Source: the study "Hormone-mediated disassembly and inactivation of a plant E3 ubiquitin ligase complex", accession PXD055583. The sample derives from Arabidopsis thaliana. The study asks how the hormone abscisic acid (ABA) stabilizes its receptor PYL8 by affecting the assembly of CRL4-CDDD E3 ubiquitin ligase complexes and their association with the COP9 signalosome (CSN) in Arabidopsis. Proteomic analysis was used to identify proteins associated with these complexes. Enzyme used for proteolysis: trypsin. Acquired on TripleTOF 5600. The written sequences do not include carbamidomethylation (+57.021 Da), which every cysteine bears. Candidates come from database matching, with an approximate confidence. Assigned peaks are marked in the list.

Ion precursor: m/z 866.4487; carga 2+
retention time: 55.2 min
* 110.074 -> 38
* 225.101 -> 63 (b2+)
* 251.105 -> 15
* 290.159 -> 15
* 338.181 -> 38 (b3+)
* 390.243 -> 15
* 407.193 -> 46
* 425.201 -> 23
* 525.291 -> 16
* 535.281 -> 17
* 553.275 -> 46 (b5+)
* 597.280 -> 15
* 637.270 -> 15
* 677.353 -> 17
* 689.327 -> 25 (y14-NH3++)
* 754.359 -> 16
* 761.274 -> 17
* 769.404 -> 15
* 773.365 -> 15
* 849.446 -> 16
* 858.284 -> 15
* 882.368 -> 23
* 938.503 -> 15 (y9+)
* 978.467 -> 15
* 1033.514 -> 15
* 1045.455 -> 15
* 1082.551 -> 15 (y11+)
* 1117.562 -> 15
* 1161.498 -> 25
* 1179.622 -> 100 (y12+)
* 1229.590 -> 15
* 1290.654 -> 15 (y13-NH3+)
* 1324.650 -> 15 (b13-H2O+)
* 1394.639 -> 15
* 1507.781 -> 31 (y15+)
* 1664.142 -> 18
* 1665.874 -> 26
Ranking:
1. HSLSQPSGSNSFLSGVK, 0.90
Modifications: none
Chemical formula: C74H118N22O26
Calculated mass: 1730.8588 Da
Precursor error: +13.9 ppm
Share of listed intensity explained: 42%
Backbone bonds with an ion: 5 of 16
Observed mass: 1730.883 Da
Order taken from the database: H1-S2, S4-Q5, S7-G8, S9-K17